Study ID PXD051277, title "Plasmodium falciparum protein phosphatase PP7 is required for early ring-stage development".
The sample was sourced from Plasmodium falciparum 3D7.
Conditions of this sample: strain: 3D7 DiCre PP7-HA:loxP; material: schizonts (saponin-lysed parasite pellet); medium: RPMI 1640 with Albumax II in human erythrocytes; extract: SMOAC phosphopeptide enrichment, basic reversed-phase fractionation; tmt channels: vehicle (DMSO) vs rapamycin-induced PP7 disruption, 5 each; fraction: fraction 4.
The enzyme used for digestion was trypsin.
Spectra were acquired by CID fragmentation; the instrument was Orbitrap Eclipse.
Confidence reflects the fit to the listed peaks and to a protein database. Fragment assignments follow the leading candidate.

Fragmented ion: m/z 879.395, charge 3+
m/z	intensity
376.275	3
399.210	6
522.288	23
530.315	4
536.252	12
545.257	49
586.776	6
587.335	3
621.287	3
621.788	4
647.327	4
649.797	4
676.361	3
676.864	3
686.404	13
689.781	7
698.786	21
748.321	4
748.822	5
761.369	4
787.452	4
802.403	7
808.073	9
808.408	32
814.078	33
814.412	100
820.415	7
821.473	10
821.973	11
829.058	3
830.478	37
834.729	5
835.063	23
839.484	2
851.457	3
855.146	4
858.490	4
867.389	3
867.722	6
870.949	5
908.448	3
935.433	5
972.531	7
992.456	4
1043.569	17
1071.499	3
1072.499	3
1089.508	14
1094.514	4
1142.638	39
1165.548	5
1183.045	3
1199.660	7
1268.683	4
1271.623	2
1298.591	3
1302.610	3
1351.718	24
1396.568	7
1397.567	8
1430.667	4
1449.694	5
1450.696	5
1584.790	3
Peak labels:
399.210 → y3
647.327 → y5
761.369 → y6
935.433 → y8
992.456 → y9
1089.508 → y10
545.257 → y10++
530.315 → b3
587.335 → b4
686.404 → b5
787.452 → b6
858.490 → b7
972.531 → b8
1043.569 → b9
1142.638 → b10
1199.660 → b11
1071.499 → y10-H2O
536.252 → y10-H2O++
586.776 → y11-H3PO4++
1396.568 → y13-H3PO4
698.786 → y13-H3PO4++
748.321 → y14-H3PO4++
1268.683 → b12-H3PO4
1449.694 → b13-H3PO4
748.822 → y14-H3PO4++ M+1
1072.499 → y10-H2O M+1
1397.567 → y13-H3PO4 M+1
1450.696 → b13-H3PO4 M+1
Possible identities:
- [TMT6plex]-NSVGVTANAVGS[Phospho]T[Phospho]PGSSNTFSHR: confident, 99%
Modified residues: a TMT 6/10/11-plex tag on the N-terminus, phosphorylation on S12 and phosphorylation on T13
Theoretical neutral mass: 2635.1632 Da
Explained intensity: 40%
Bonds covered: 15 of 22
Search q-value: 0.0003
Protein's organism: Plasmodium falciparum
Precursor neutral mass: 2635.163 Da
Residues the ladder does not order: N1-V3, S12-T13, T19-F20, S21-R23